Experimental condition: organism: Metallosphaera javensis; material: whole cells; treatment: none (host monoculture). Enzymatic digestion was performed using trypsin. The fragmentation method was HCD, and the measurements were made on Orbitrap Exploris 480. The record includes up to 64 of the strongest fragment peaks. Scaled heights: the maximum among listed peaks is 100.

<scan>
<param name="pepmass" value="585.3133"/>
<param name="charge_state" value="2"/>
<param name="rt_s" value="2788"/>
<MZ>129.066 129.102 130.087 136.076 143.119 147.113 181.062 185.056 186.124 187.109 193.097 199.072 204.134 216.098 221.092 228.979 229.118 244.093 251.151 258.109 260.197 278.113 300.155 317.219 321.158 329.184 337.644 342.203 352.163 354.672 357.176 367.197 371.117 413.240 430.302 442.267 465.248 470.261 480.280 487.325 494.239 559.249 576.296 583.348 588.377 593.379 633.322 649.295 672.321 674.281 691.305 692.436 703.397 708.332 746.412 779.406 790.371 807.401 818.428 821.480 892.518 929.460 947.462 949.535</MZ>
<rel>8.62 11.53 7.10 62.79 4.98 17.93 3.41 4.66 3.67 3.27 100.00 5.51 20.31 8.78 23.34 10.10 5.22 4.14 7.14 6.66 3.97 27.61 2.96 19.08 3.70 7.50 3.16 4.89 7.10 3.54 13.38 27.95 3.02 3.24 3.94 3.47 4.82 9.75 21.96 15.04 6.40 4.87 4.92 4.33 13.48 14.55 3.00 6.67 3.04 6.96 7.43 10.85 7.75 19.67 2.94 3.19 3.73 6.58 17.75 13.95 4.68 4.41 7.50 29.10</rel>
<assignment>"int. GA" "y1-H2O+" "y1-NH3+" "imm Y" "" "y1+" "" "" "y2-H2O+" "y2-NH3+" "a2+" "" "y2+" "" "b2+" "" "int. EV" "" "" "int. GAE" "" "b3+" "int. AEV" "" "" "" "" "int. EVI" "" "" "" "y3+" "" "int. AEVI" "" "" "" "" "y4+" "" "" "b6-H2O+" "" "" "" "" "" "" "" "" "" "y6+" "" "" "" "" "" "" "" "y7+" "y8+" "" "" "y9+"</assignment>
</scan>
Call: GYGAEVILYGK
Certainty: firm, 99%
Modified residues: none | Formula: C55H84N12O16 | Theoretical neutral mass: 1168.6128 Da | Share of listed intensity explained: 59% | Neutral mass: 1168.612 Da | Residues whose order the peaks leave open: G1-Y2, V6-I7
Another precursor seems to contribute: NELHVDVEDDTGIGIK (3+, m/z 585.29): b2+ 244.093, y2+ 260.197, y3+ 317.219, b3+ 357.176, y4+ 430.302, y5+ 487.325, b4+ 494.239, y7+ 703.397, b6+ 708.332, b7+ 807.401, y8+ 818.428, y9+ 947.462